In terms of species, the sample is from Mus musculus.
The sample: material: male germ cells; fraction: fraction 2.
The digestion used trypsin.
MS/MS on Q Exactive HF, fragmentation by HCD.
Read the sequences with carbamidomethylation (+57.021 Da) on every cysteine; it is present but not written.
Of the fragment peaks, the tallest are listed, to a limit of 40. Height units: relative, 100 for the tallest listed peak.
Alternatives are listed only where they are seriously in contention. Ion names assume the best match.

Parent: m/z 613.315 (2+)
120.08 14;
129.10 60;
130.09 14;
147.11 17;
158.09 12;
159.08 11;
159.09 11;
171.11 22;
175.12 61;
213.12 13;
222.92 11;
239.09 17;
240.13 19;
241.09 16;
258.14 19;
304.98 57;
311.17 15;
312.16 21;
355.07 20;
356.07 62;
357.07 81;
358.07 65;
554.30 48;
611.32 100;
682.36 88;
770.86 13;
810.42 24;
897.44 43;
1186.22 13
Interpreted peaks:
y1-NH3 158.09
int(SA) 159.08
b2 171.11
y1 175.12
b3-H2O 240.13
b3 258.14
b4-H2O 311.17
y6 554.30
y7 611.32
y8 682.36
y9 810.42
y10 897.44
Top candidate: LGSASQAGPPGGAR (confidence 99%)
Formula: C50H84N18O18; Calculated monoisotopic mass: 1224.6211 Da; Matched intensity: 48%; Bond coverage: 8 of 13; Protein: Forkhead box protein J2 (Foxj2, Q9ES18); Taxon: Mus musculus; Observed mass: 1224.615 Da; Residues whose order the peaks leave open: L1-G2, P9-A13